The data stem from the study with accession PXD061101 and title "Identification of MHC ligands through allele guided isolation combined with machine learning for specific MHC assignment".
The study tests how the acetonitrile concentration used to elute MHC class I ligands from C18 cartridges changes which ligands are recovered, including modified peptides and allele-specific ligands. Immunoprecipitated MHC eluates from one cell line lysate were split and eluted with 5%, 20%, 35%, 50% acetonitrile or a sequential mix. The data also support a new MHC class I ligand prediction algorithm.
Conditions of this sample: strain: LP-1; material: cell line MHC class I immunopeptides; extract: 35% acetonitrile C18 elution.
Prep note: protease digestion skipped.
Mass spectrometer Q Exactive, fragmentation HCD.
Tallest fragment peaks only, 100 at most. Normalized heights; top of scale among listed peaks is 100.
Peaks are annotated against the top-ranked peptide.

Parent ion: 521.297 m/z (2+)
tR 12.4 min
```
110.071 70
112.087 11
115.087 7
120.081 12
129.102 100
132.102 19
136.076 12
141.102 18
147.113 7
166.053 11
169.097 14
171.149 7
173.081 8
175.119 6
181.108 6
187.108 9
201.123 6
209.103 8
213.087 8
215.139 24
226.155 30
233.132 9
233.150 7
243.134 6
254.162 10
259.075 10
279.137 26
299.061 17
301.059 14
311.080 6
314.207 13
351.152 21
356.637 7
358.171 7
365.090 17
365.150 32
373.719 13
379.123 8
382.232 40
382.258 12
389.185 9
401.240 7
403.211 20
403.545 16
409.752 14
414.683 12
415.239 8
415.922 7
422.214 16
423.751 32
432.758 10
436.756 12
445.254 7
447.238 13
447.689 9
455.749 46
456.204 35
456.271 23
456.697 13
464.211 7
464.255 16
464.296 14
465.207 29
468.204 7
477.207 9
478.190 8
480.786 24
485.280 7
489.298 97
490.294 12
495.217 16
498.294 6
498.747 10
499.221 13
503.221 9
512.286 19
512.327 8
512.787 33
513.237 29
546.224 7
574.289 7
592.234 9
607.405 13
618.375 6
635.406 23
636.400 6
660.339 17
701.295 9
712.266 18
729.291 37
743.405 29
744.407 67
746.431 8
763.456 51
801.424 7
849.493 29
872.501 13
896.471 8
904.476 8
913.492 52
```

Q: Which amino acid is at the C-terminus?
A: L/I = leucine or isoleucine.

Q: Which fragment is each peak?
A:
| m/z | ion |
|---|---|
| 132.102 | y1 +L |
| 279.137 | y2 +M(+15.99) |
| 660.339 | y6 |
| 913.492 | y8 +PR |
| 226.155 | b2 +KP |
| 382.258 | b3 +R |
| 763.456 | b7 |
| 382.232 | b7 2+ |
| 455.749 | b8 2+ +M(+15.99) |
| 215.139 | y2-CH4SO |
| 389.185 | y3-H2O |
| 849.493 | y8-CH4SO |
| 896.471 | y8-NH3 |
| 618.375 | b6-NH3 |
| 746.431 | b7-NH3 |
| 373.719 | b7-NH3 2+ |
| 447.238 | b8-NH3 2+ |
| 489.298 | parent-CH4SO 2+ |
| 512.787 | parent-NH3 2+ |
| 112.087 | R-NH3 immonium |

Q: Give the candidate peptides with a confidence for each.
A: KPRPGVQM(+15.99)L [near certain, 99%]

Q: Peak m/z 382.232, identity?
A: That peak, m/z 382.232, is b7 2+: the first 7 residues (KPRPGVQ), charge 2+.

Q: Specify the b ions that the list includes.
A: b2, b3, b7 and b8.

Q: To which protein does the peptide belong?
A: Bromodomain and WD repeat-containing protein 1 (BRWD1, Q9NSI6), residues 320 to 328.